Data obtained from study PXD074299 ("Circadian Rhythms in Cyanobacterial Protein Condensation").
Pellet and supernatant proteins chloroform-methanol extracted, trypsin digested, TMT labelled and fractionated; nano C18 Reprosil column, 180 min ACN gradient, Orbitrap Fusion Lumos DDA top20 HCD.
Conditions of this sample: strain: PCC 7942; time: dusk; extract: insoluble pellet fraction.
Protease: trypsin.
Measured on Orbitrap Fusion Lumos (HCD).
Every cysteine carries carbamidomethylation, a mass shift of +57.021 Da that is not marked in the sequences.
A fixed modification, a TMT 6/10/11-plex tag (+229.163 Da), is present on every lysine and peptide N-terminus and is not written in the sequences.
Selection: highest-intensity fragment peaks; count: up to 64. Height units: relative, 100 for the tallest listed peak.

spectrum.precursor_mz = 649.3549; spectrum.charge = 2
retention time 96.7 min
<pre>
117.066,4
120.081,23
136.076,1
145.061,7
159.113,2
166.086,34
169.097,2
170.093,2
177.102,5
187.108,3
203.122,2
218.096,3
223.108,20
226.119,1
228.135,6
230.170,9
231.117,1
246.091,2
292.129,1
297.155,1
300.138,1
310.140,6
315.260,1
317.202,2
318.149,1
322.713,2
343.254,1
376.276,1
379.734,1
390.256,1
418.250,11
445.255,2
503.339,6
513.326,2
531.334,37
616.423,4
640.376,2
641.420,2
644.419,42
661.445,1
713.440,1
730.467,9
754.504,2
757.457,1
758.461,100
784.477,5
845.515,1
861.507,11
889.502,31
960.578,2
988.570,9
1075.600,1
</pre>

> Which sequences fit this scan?
STLLNMVSGF [very high, 99%]

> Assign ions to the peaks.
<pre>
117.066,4 int SG-CO
120.081,23 immonium F
136.076,1 ?
145.061,7 int SG
159.113,2 int VS-CO
166.086,34 y1+
169.097,2 int VS-H2O
170.093,2 ?
177.102,5 ?
187.108,3 int VS
203.122,2 int MV-CO
218.096,3 int NM-CO
223.108,20 y2+
226.119,1 ?
228.135,6 int LN
230.170,9 cleaved tag
231.117,1 int MV
246.091,2 int NM
292.129,1 y3-H2O+
297.155,1 ?
300.138,1 int MVS-H2O
310.140,6 y3+
315.260,1 ?
317.202,2 b1+
318.149,1 int MVS
322.713,2 ?
343.254,1 ?
376.276,1 ?
379.734,1 ?
390.256,1 a2+
418.250,11 b2+
445.255,2 ?
503.339,6 a3+
513.326,2 b3-H2O+
531.334,37 b3+
616.423,4 a4+
640.376,2 ?
641.420,2 ?
644.419,42 b4+
661.445,1 ?
713.440,1 ?
730.467,9 a5+
754.504,2 ?
757.457,1 ?
758.461,100 b5+
784.477,5 ?
845.515,1 ?
861.507,11 a6+
889.502,31 b6+
960.578,2 a7+
988.570,9 b7+
1075.600,1 b8+
</pre>

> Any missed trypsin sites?
None were missed.